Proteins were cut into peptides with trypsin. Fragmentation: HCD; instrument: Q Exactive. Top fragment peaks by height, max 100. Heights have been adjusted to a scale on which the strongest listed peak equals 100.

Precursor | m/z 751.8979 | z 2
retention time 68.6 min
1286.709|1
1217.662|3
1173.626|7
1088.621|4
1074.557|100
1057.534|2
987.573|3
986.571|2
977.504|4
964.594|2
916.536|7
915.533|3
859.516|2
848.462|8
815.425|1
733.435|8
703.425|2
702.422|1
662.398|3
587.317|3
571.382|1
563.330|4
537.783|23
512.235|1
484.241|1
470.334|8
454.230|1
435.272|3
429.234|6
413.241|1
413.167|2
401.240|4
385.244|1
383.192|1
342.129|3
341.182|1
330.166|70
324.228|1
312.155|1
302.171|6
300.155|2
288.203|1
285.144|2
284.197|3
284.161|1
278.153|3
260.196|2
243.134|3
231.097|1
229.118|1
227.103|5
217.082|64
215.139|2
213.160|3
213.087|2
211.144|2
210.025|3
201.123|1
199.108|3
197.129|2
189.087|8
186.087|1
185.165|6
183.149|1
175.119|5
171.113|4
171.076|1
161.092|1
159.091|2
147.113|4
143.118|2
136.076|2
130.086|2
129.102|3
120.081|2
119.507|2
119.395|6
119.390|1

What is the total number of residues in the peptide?
Residue count: 13.

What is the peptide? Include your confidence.
SEIVPEDAVQFIR - confident

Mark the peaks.
y9+ (1074.557) | b3+ (330.166) | b2+ (217.082) | y9++ (537.783) | y7+ (848.462) | y6+ (733.435) | a2+ (189.087) | y10+ (1173.626) | b4+ (429.234) | int(IV-CO) (185.165) | a3+ (302.171) | int(PE) (227.103) | y1+ (175.119) | y4+ (563.330) | y8+ (977.504) | a4+ (401.240) | int(AV) (171.113) | int(EI) (243.134) | y10++ (587.317) | y5+ (662.398) | int(PE-CO) (199.108) | int(PED) (342.129) | int(IV) (213.160) | y3+ (435.272) | int(AV-CO) (143.118) | y9-NH3+ (1057.534) | int(EI-CO) (215.139) | int(PEDA) (413.167) | int(VP) (197.129) | Imm-F (120.081) | int(PEDAV) (512.235) | b3-H2O+ (312.155) | y11+ (1286.709) | y2+ (288.203)

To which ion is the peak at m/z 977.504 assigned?
The peak at m/z 977.504 is assigned to y8+, which represents the last 8 residues (EDAVQFIR), charge 1+.

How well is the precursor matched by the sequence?
Compared with the calculated m/z (751.8961), the error amounts to +2.4 ppm.